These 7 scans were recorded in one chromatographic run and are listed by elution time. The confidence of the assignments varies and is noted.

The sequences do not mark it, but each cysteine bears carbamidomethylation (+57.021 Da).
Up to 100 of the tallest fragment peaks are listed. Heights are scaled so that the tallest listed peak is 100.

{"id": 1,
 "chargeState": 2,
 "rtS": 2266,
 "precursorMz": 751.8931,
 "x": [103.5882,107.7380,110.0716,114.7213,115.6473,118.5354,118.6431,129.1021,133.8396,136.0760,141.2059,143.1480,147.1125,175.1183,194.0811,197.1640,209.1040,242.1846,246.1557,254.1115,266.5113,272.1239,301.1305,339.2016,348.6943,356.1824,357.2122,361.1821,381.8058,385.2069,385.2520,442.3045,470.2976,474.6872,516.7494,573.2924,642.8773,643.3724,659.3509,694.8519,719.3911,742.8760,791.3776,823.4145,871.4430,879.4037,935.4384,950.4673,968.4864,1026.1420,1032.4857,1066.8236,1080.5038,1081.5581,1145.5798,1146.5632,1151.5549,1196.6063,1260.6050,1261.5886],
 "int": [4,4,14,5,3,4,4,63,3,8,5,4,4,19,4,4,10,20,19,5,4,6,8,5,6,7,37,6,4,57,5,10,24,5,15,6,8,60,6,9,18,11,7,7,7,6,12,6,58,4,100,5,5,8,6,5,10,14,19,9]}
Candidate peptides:
#1 LKDLPGSGGNM[Oxidation]QIR picked at isotope +1, probability 99%
Assigned peaks: 175.1183 (y1) | 242.1846 (b2) | 339.2016 (b3-H2O) | 357.2122 (b3) | 442.3045 (a4) | 470.2976 (b4) | 516.7494 (y10++) | 573.2924 (y11++) | 694.8519 (y13++) | 719.3911 (precursor-CH4SO++) | 742.8760 (precursor-NH3++) | 791.3776 (y7) | 871.4430 (y9-CH4SO) | 935.4384 (y9) | 968.4864 (y10-CH4SO) | 1032.4857 (y10) | 1145.5798 (y11) | 1196.6063 (y12-CH4SO) | 1260.6050 (y12)

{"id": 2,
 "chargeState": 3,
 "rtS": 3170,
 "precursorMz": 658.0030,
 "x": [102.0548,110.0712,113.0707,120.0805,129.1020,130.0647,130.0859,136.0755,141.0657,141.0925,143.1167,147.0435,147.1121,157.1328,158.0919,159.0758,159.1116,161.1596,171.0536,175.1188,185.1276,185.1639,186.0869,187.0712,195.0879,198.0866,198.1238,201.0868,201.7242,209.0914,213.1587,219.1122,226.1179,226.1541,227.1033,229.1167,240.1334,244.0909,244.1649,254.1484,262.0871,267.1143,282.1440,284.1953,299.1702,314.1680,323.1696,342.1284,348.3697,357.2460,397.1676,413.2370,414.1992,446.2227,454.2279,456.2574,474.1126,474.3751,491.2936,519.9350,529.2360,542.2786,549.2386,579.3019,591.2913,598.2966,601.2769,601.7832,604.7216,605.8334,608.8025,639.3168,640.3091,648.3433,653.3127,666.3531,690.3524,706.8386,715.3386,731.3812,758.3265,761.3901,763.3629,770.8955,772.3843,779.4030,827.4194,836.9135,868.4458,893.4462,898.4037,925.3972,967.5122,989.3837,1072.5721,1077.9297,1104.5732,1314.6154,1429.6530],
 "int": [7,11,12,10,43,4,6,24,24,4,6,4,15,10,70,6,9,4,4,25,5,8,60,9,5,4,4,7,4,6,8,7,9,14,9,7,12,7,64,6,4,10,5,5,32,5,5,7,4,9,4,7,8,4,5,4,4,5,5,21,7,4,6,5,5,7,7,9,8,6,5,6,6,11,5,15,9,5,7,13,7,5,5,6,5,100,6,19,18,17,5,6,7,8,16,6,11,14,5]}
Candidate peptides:
#1 NALDPEVQHVHSASELPK picked at isotope +1, probability 99%
Assigned peaks: 102.0548 (Imm-E) | 110.0712 (Imm-H) | 129.1020 (y1-H2O) | 130.0859 (y1-NH3) | 141.0657 (internal SA-H2O) | 147.1121 (y1) | 157.1328 (internal AL-CO) | 158.0919 (a2) | 159.0758 (internal SA) | 185.1276 (internal AL) | 186.0869 (b2) | 209.0914 (internal PE-H2O) | 226.1541 (y2-H2O) | 227.1033 (internal PE) | 229.1167 (internal LD) | 244.1649 (y2) | 282.1440 (b3-NH3) | 299.1702 (b3) | 314.1680 (y6-NH3++) | 342.1284 (internal DPE) | 357.2460 (y3) | 397.1676 (b4-NH3) | 414.1992 (b4) | 454.2279 (internal PEVQ) | 666.3531 (y12++) | 690.3524 (internal PEVQHV) | 731.3812 (y7) | 770.8955 (y14-NH3++) | 779.4030 (y14++) | 836.9135 (y15++) | 868.4458 (y8) | 893.4462 (y16++) | 967.5122 (y9) | 1104.5732 (y10)

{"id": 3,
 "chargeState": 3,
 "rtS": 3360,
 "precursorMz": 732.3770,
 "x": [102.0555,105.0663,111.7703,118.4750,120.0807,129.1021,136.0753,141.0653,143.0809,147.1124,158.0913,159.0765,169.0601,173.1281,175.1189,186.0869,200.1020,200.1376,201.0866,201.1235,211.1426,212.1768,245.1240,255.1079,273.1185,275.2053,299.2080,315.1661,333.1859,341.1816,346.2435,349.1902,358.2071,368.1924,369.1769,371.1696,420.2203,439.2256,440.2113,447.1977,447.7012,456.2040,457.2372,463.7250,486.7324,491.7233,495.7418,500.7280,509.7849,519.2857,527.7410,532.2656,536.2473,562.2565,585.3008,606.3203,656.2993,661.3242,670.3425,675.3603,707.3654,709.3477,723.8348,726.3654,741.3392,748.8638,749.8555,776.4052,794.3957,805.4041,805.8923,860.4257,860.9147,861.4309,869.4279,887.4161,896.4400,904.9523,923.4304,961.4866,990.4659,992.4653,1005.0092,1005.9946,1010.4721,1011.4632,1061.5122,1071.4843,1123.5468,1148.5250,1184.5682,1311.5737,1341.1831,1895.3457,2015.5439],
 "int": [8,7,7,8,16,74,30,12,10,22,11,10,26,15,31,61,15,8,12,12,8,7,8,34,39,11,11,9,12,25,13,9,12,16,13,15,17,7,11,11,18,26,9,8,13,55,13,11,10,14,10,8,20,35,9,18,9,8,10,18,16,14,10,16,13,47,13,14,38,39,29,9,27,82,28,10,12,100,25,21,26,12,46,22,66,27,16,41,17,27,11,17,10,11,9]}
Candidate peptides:
#1 ANSLAQLGKYSAEGEAEEAKK picked at isotope +1, probability 90%
Assigned peaks: 102.0555 (Imm-E) | 129.1021 (y1-H2O) | 136.0753 (Imm-Y) | 141.0653 (internal SA-H2O) | 147.1124 (y1) | 158.0913 (a2) | 159.0765 (internal SA) | 169.0601 (b2-NH3) | 173.1281 (internal SL-CO) | 186.0869 (b2) | 200.1020 (internal AQ) | 200.1376 (internal AK) | 201.0866 (internal AE) | 201.1235 (internal SL) | 245.1240 (a3) | 255.1079 (b3-H2O) | 273.1185 (b3) | 275.2053 (y2) | 299.2080 (internal LGK) | 315.1661 (internal NSL) | 346.2435 (y3) | 368.1924 (b4-H2O) | 369.1769 (b4-NH3) | 439.2256 (b5-H2O) | 440.2113 (b5-NH3) | 457.2372 (b5) | 486.7324 (y9-H2O++) | 495.7418 (y9++) | 585.3008 (b6) | 656.2993 (y12++) | 670.3425 (y19+++) | 675.3603 (y6) | 726.3654 (precursor-NH3+++) | 748.8638 (y14++) | 805.4041 (y15++) | 860.4257 (b17++) | 860.9147 (y16-NH3++) | 861.4309 (y8) | 869.4279 (y16++) | 896.4400 (y17-NH3++) | 904.9523 (y17++) | 961.4866 (y18++) | 990.4659 (y9) | 1005.0092 (y19++) | 1061.5122 (y10) | 1148.5250 (y11)

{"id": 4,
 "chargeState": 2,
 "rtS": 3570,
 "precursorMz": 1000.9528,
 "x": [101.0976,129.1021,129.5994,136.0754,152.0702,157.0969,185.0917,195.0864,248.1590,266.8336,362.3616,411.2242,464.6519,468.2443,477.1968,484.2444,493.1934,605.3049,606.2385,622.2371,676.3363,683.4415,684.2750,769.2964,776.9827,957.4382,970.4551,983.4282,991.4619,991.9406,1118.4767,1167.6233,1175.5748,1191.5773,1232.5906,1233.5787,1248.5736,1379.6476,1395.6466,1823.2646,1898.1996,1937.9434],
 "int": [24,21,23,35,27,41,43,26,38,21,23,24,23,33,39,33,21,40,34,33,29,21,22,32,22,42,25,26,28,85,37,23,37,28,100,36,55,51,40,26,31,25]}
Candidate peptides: not identified

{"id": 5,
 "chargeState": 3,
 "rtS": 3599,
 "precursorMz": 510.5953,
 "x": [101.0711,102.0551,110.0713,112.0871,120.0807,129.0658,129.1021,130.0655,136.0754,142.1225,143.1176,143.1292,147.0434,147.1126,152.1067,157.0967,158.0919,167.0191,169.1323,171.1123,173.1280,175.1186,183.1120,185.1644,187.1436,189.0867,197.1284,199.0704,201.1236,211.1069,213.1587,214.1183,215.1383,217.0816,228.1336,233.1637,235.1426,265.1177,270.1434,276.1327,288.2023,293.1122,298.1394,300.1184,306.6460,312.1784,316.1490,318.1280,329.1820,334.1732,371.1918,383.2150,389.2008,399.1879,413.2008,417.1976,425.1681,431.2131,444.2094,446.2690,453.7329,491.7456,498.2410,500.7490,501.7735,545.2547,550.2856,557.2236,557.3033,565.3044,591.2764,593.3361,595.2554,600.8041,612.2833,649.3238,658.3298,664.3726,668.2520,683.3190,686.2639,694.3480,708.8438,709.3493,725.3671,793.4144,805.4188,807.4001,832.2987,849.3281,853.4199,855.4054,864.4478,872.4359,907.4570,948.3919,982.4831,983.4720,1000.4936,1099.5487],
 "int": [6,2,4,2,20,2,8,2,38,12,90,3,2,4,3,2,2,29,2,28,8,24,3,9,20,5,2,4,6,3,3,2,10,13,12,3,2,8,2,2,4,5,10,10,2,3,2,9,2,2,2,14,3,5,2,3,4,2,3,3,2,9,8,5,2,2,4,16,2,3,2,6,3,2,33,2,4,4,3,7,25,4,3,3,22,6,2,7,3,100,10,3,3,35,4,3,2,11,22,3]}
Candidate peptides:
#1 ITDTVQFINDAHR, probability 99%
Assigned peaks: 101.0711 (Imm-Q) | 110.0713 (Imm-H) | 112.0871 (Imm-R-NH3) | 120.0807 (Imm-F) | 158.0919 (y1-NH3) | 175.1186 (y1) | 187.1436 (a2) | 197.1284 (b2-H2O) | 215.1383 (b2) | 298.1394 (internal DTV-H2O) | 300.1184 (internal TDT-H2O) | 306.6460 (y5++) | 312.1784 (y2) | 316.1490 (internal DTV) | 318.1280 (internal TDT) | 329.1820 (internal TVQ) | 383.2150 (y3) | 413.2008 (b4-H2O) | 417.1976 (internal TDTV) | 431.2131 (b4) | 444.2094 (internal DTVQ) | 491.7456 (y8-H2O++) | 498.2410 (y4) | 500.7490 (y8++) | 550.2856 (y9++) | 595.2554 (y5-NH3) | 600.8041 (y10++) | 612.2833 (y5) | 649.3238 (y11-H2O++) | 658.3298 (b6) | 708.8438 (y12++) | 709.3493 (y12++ iso1) | 725.3671 (y6) | 855.4054 (y7-NH3) | 872.4359 (y7) | 982.4831 (y8-H2O) | 983.4720 (y8-NH3) | 1000.4936 (y8) | 1099.5487 (y9)

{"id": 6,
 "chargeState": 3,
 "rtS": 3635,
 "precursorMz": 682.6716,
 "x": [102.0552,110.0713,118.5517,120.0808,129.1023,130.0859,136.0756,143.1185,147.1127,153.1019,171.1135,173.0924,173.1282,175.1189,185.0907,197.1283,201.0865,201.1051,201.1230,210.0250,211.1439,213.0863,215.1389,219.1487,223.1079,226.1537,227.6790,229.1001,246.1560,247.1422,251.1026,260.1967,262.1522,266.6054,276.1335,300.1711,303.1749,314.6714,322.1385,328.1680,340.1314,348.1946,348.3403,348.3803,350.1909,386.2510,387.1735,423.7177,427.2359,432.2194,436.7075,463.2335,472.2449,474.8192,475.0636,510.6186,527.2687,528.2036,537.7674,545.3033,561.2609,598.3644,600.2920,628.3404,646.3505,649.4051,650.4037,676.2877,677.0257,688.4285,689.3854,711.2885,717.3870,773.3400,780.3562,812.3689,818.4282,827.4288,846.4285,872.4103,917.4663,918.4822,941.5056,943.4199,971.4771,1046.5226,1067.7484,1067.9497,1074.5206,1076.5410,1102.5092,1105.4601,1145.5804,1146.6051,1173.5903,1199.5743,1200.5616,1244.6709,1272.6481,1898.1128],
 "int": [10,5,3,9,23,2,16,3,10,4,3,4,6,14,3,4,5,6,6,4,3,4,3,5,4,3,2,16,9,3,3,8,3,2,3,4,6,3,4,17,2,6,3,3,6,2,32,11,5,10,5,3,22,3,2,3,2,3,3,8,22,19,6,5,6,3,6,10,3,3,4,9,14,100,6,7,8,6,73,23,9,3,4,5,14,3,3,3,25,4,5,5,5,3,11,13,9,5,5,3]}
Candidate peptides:
#1 RSTSITAEPMVVPDEGEAR picked at isotope +1, probability 99%
Assigned peaks: 102.0552 (Imm-E) | 173.0924 (internal TA) | 173.1282 (internal SI-CO) | 175.1189 (y1) | 185.0907 (internal PD-CO) | 197.1283 (internal VP) | 201.0865 (internal AE) | 201.1051 (internal PM-CO) | 201.1230 (internal SI) | 213.0863 (internal PD) | 215.1389 (internal IT) | 229.1001 (internal PM) | 246.1560 (y2) | 314.6714 (b6-H2O++) | 328.1680 (internal PMV) | 350.1909 (b7-H2O++) | 387.1735 (y7++) | 423.7177 (b8++) | 427.2359 (internal PMVV) | 432.2194 (b4) | 436.7075 (y8++) | 472.2449 (b9++) | 537.7674 (b10++) | 545.3033 (b5) | 561.2609 (y5) | 600.2920 (y11++) | 628.3404 (b6-H2O) | 646.3505 (b6) | 676.2877 (y6) | 717.3870 (b7) | 773.3400 (y7) | 846.4285 (b8) | 872.4103 (y8) | 971.4771 (y9) | 1046.5226 (a10) | 1074.5206 (b10) | 1102.5092 (y10) | 1173.5903 (b11) | 1199.5743 (y11) | 1244.6709 (a12) | 1272.6481 (b12)

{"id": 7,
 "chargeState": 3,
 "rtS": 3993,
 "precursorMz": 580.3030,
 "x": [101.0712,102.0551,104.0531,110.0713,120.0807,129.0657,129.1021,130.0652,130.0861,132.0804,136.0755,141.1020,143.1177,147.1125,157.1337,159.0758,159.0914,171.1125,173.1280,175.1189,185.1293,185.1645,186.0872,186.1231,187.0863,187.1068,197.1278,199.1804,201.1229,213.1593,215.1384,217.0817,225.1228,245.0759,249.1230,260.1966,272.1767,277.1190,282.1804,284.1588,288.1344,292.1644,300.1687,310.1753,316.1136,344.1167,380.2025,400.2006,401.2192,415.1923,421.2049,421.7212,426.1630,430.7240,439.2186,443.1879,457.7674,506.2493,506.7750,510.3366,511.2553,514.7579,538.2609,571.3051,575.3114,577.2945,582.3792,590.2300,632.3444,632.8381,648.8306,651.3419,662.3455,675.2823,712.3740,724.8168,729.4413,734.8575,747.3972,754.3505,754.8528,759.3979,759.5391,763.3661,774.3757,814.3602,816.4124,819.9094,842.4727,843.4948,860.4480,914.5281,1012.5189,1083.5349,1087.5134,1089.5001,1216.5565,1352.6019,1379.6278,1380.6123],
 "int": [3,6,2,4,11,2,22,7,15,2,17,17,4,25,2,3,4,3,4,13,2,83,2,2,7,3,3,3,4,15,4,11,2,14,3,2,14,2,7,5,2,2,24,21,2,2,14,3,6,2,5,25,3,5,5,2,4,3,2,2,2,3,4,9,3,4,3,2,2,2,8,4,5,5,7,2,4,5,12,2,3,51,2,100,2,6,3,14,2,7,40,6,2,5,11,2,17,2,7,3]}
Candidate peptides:
#1 VIGGDNVLRPYDEYK picked at isotope +1, probability 90%
Assigned peaks: 102.0551 (Imm-E) | 129.1021 (y1-H2O) | 130.0861 (y1-NH3) | 136.0755 (Imm-Y) | 147.1125 (y1) | 185.1645 (a2) | 213.1593 (b2) | 292.1644 (y2-H2O) | 310.1753 (y2) | 344.1167 (internal GGDN) | 421.2049 (y3-H2O) | 439.2186 (y3) | 538.2609 (b6-H2O) | 648.8306 (y10++) | 734.8575 (y12++) | 754.8528 (y13-NH3++) | 763.3661 (y13++) | 814.3602 (y6) | 819.9094 (y14++) | 1083.5349 (y8)

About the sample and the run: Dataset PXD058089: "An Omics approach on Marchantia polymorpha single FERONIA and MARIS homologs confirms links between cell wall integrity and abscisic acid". The analysed material came from Marchantia polymorpha. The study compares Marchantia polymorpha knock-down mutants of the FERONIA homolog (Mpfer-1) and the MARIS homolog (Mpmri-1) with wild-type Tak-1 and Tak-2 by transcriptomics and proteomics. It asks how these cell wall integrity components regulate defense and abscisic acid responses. The sample: run type: fraction series; material: thallus with rhizoids; pooled conditions: Tak-1, Tak-2, Mpfer-1, Mpmri-1; extract: strong cation exchange fractionation; fraction: SCX fraction 8. Enzyme used for proteolysis: trypsin. Fragment spectra were generated by HCD and measured on Q Exactive Plus.